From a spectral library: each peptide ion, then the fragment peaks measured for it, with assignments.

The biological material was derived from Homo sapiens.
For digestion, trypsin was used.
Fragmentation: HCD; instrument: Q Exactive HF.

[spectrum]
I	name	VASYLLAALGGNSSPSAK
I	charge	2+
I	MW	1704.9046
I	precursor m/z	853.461
| Peak m/z | Int. | annotation |
| ----- | ----- | ----- |
| 143.1176 | 2 | a2 |
| 143.1653 | 2 |  |
| 152.5306 | 3 |  |
| 171.1135 | 4 | b2 |
| 190.6822 | 3 |  |
| 199.0715 | 4 |  |
| 202.5237 | 3 |  |
| 218.1508 | 3 | y2 |
| 223.1073 | 3 | int SY-CO |
| 240.0957 | 3 |  |
| 240.1347 | 7 | b3-H2O |
| 251.1041 | 6 | int SY |
| 258.1459 | 7 | b3 |
| 277.1552 | 5 | int YL |
| 304.1297 | 6 | int ASY-H2O |
| 322.1410 | 6 | int ASY |
| 364.1883 | 8 | int SYL |
| 394.8573 | 4 |  |
| 402.2360 | 50 | y4 |
| 403.1963 | 7 | b4-H2O |
| 416.5624 | 5 |  |
| 417.2174 | 6 |  |
| 435.2257 | 19 | int ASYL |
| 489.2678 | 16 | y5 |
| 506.2963 | 4 | a5 |
| 524.2491 | 6 |  |
| 530.3008 | 10 |  |
| 534.2963 | 11 | b5 |
| 548.3043 | 8 |  |
| 576.3000 | 7 | y6 |
| 587.3187 | 5 |  |
| 601.3392 | 10 |  |
| 619.3510 | 12 |  |
| 629.3723 | 5 | b6-H2O |
| 637.5997 | 4 |  |
| 652.3096 | 9 |  |
| 672.3745 | 7 |  |
| 673.3942 | 5 |  |
| 676.3695 | 6 |  |
| 690.3796 | 7 |  |
| 700.4013 | 5 | b7-H2O |
| 718.4139 | 9 | b7 |
| 747.3636 | 23 | y8 |
| 763.9355 | 6 |  |
| 765.3929 | 11 |  |
| 771.4406 | 5 | b8-H2O |
| 787.3638 | 6 | y9-NH3 |
| 789.4503 | 13 | b8 |
| 804.3853 | 100 | y9 |
| 845.4092 | 26 |  |
| 873.4789 | 4 |  |
| 917.4658 | 47 | y10 |
| 988.5039 | 53 | y11 |
| 991.5484 | 10 |  |
| 1059.5477 | 56 | y12 |
| 1106.5903 | 6 |  |
| 1172.6221 | 39 | y13 |
| 1173.6396 | 22 |  |
| 1285.7015 | 9 | y14 |
| 1451.6990 | 9 |  |
Confidence in the match: high, 99%

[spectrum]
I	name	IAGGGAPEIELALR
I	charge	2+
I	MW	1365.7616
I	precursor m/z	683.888
| Peak m/z | Int. | annotation |
| ----- | ----- | ----- |
| 147.1120 | 7 |  |
| 157.1332 | 40 | a2 |
| 173.1277 | 8 |  |
| 175.1179 | 7 | y1 |
| 185.1280 | 36 | b2 |
| 187.0705 | 5 |  |
| 197.1277 | 4 |  |
| 199.1800 | 8 |  |
| 201.1233 | 7 |  |
| 215.1142 | 7 |  |
| 218.1496 | 5 |  |
| 227.1021 | 4 | int PE |
| 227.1748 | 7 |  |
| 243.1084 | 10 | int AGGG |
| 249.0717 | 8 |  |
| 279.1631 | 6 |  |
| 286.1503 | 8 |  |
| 298.2114 | 20 | int LAL |
| 314.1442 | 28 |  |
| 328.1991 | 5 | a5 |
| 331.2338 | 5 |  |
| 356.1910 | 5 | b5 |
| 359.0265 | 4 |  |
| 382.2082 | 8 |  |
| 399.2336 | 10 | a6 |
| 411.2959 | 5 |  |
| 425.2328 | 6 |  |
| 427.2307 | 5 | b6 |
| 460.2637 | 25 |  |
| 470.7754 | 28 | y8++ |
| 472.3195 | 5 | y4 |
| 525.3173 | 13 |  |
| 601.3685 | 5 | y5 |
| 624.3820 | 4 |  |
| 628.3896 | 9 |  |
| 656.3847 | 49 |  |
| 714.1701 | 13 |  |
| 714.4457 | 8 | y6 |
| 738.4227 | 13 |  |
| 766.4188 | 4 | b9 |
| 769.4713 | 16 |  |
| 827.2505 | 7 |  |
| 840.5006 | 5 |  |
| 843.2106 | 7 |  |
| 843.4857 | 4 | y7 |
| 849.4547 | 11 |  |
| 866.4853 | 15 |  |
| 940.3567 | 5 |  |
| 940.5411 | 100 | y8 |
| 955.5299 | 5 |  |
| 956.2959 | 9 |  |
| 1011.5821 | 6 | y9 |
| 1068.6039 | 10 | y10 |
| 1069.3739 | 7 |  |
| 1069.5728 | 16 |  |
| 1093.5930 | 6 |  |
| 1125.6274 | 9 | y11 |
| 1154.6578 | 5 |  |
| 1182.6499 | 45 | y12 |
| 1208.6348 | 8 |  |
| 1209.6543 | 5 |  |
| 1253.6844 | 12 | y13 |
| 1279.6611 | 8 |  |
| 1280.6901 | 5 |  |
Confidence in the match: high, 99%